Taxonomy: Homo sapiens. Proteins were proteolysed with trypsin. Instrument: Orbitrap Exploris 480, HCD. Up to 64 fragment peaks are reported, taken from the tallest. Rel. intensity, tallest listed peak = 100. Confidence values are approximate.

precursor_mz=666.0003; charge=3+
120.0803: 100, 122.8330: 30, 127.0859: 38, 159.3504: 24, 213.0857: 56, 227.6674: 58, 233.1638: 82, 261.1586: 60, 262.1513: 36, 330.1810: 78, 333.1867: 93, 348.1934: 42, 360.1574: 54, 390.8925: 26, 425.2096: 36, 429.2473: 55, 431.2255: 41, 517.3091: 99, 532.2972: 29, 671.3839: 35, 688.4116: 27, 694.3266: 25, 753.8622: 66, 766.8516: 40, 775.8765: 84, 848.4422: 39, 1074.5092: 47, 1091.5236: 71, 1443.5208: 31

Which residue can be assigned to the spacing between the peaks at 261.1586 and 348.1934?
The spacing comes out at 87.0348. That corresponds to serine (S), residue mass 87.0320.

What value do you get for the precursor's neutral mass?
That works out to 1994.979 Da: (m/z − 1.00728) × 3.

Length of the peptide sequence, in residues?
Residue count: 18.

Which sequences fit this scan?
LFSVPDFVGDAC[+57.0215]K[+43.0058]AIASR
Conf.: 0.90

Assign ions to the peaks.
immonium F 120.0803, y5 517.3091, y3 333.1867, b14^2 775.8765, a2 233.1638, b3-H2O 330.1810, y10 1091.5236, b2 261.1586, int PD 213.0857, b4-H2O 429.2473, int PDF 360.1574, y10-NH3 1074.5092, b3 348.1934, b14-H2O^2 766.8516, y7 848.4422, y2 262.1513, y6-NH3 671.3839, y6 688.4116

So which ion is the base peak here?
The ion at m/z 120.0803 is immonium F, corresponding to the immonium ion of phenylalanine.

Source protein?
Major vault protein (MVP, Q14764), residues 561 to 578.

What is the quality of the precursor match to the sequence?
Theoretical m/z = 666.0034, thus error = -4.7 ppm.